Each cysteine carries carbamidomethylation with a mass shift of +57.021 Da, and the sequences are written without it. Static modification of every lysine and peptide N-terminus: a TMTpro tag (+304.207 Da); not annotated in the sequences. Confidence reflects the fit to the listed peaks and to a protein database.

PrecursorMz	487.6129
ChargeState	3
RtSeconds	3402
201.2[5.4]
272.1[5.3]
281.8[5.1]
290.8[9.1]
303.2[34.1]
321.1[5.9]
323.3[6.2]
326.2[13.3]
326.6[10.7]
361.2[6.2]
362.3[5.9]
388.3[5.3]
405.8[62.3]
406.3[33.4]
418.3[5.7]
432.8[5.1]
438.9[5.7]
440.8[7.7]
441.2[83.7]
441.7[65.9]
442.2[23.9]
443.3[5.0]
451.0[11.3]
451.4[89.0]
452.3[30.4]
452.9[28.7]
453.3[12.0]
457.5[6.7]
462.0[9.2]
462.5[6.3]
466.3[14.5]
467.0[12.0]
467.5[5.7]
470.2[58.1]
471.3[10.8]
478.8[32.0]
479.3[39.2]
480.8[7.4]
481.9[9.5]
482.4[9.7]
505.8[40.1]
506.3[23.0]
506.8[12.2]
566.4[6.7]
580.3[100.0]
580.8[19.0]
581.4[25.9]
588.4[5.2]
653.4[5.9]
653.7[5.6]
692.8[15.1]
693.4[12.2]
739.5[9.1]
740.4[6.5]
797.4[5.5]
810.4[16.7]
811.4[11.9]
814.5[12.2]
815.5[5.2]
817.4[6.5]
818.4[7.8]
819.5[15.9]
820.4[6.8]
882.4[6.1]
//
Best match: GFTEAAEK, near certain
Theoretical neutral mass: 1459.8168 Da
Mass error: +0.1 ppm
Intensity explained: 39%
Bonds covered: 4 of 7
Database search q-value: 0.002
Species: Streptomyces formicae
Precursor neutral mass: 1459.817 Da
Residues whose order the peaks leave open: G1-E4
Peak labels:
y2++: 290.8
y3++: 326.2
b5++: 405.8
b6++: 441.2
y1: 451.4
y1 M+1: 452.3
prec-H2O+++: 481.9
b7++: 505.8
y2: 580.3
b4: 739.5
b5: 810.4

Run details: Organism: Streptomyces formicae. Sample details: material: whole-cell biomass; medium: SFM agar; time: 5 days growth. Digestion of the proteins employed trypsin. Spectra were acquired by CID fragmentation; the instrument was Orbitrap Eclipse. Low-resolution MS/MS; allow 0.5 m/z on fragment masses.